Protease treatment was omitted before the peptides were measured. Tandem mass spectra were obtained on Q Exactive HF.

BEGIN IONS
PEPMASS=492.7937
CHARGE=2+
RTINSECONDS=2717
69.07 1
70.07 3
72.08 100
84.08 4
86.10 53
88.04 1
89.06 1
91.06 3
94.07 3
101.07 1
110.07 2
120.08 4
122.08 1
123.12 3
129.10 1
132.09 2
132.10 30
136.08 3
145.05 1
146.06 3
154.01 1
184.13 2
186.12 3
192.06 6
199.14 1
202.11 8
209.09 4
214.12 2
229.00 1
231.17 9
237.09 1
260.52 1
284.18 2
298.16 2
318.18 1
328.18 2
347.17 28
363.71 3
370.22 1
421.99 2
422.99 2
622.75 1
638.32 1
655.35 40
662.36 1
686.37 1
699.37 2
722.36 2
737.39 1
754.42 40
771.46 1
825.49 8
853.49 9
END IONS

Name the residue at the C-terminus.
The residue is leucine or isoleucine (L/I).

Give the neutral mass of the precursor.
M = (m/z − 1.00728) × 2 = 983.573 Da.

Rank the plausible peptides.
NVRIGDVVL - 95%

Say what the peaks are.
72.08 → immonium V
86.10 → immonium L/I
754.42 → b7
655.35 → b6
132.10 → y1
853.49 → b8
231.17 → y2
825.49 → a8
186.12 → a2
328.18 → b6²⁺
214.12 → b2
771.46 → y7
370.22 → b3
88.04 → immonium D
199.14 → internal VV
737.39 → b7-NH3
638.32 → b6-NH3